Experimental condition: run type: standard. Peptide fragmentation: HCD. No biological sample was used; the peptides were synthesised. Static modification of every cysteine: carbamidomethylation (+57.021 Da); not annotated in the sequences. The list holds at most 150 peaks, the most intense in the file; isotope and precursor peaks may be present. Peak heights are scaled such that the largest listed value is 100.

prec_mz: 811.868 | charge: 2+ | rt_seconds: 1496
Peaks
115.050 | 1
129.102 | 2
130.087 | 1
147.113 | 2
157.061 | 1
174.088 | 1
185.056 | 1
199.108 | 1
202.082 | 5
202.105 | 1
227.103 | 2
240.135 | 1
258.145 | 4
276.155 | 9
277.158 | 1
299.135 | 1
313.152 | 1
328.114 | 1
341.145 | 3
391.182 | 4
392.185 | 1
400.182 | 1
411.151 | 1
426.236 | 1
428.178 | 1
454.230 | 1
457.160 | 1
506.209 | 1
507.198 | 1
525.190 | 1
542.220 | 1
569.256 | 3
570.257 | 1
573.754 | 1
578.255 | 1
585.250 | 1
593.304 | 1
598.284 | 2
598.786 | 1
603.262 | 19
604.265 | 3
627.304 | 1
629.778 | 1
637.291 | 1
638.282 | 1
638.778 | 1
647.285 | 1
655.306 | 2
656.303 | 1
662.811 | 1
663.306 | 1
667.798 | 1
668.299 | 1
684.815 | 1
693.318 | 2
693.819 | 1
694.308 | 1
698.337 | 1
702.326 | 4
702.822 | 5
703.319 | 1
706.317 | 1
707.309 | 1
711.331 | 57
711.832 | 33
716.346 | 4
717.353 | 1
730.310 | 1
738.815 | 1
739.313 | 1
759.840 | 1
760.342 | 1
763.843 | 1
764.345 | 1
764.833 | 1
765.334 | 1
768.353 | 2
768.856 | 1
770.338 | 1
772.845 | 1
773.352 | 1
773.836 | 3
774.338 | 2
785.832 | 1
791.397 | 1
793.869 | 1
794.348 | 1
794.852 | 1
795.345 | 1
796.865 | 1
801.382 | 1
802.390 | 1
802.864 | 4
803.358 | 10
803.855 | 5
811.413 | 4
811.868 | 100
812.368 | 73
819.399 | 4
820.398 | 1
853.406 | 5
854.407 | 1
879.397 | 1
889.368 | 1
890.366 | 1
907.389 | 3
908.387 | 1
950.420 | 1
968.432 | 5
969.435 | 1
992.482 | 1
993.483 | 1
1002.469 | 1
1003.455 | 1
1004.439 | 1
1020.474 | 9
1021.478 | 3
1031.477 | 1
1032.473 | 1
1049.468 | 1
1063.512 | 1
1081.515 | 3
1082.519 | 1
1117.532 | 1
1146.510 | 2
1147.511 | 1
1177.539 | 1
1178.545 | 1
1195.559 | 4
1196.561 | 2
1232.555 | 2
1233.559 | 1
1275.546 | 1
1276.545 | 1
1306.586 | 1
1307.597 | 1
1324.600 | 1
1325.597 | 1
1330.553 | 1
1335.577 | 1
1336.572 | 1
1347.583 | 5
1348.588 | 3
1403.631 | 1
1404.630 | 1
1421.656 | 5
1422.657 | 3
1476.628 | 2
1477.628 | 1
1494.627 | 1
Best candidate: SNPENLDHLPDDEK
Assignment confidence: near certain
Chemical formula: C67H103N19O28
Intensity explained: 92%
Cleavages seen: 13 of 13
Residues the ladder does not order: none
Peak annotations: 811.87: p(2+); 812.37: p(2+) isotope; 711.33: y12(2+); 711.83: y12(2+) isotope; 603.26: y5; 803.36: p-17(2+); 276.16: y2; 1020.47: b9; 853.41: y7; 202.08: b2; 1347.58: b12; 1421.66: y12; 803.86: p-17(2+) isotope; 968.43: y8; 702.82: y12-17(2+); 702.33: y12-18(2+); 716.35: y6; 802.86: p-18(2+); 1195.56: y10; 258.15: y2-18; 391.18: y3; 907.39: b8; 1021.48: b9 isotope; 604.27: y5 isotope; 1422.66: y12 isotope; 1348.59: b12 isotope; 1081.52: y9; 341.15: int. NPE; 569.26: int. PENLD; 147.11: y1; 227.10: int. PE; 598.28: y10(2+); 768.35: y13(2+); 1476.63: b13; 1232.56: b11; 129.10: y1-18; 655.31: b6; 1196.56: y10 isotope; 969.44: y8 isotope; 768.86: y13(2+) isotope; 638.28: b6-17; 585.25: y5-18; 992.48: a9; 854.41: y7 isotope; 1324.60: y11; 703.32: y12-17(2+) isotope; 185.06: b2-17; 706.32: int. PENLDH; 1003.46: b9-17; 717.35: y6 isotope; 1233.56: b11 isotope; 428.18: b4; 1477.63: b13 isotope; 506.21: y4; 770.34: b7; 411.15: b4-17; 908.39: b8 isotope; 1082.52: y9 isotope; 542.22: b5; 759.84: y13-17(2+); 879.40: a8; 598.79: y10(2+) isotope; 454.23: int. PENL; 199.11: int. PE-28; 457.16: int. PDDE; 662.81: y11(2+); 174.09: a2; 1325.60: y11 isotope; 277.16: y2 isotope; 299.14: b3; 993.48: a9 isotope; 525.19: b5-17; 130.09: y1-17; 890.37: b8-17; 760.34: y13-17(2+) isotope; 1404.63: y12-17; 656.30: b6 isotope; 950.42: y8-18; 1306.59: y11-18; 570.26: int. PENLD isotope; 1330.55: b12-17; 392.19: y3 isotope; 1403.63: y12-18; 739.31: b13(2+) isotope; 1002.47: b9-18; 328.11: int. PDD; 738.82: b13(2+); 637.29: b6-18; 698.34: y6-18; 1307.60: y11-18 isotope; 1117.53: b10; 1177.54: y10-18; 400.18: a4; 1063.51: y9-18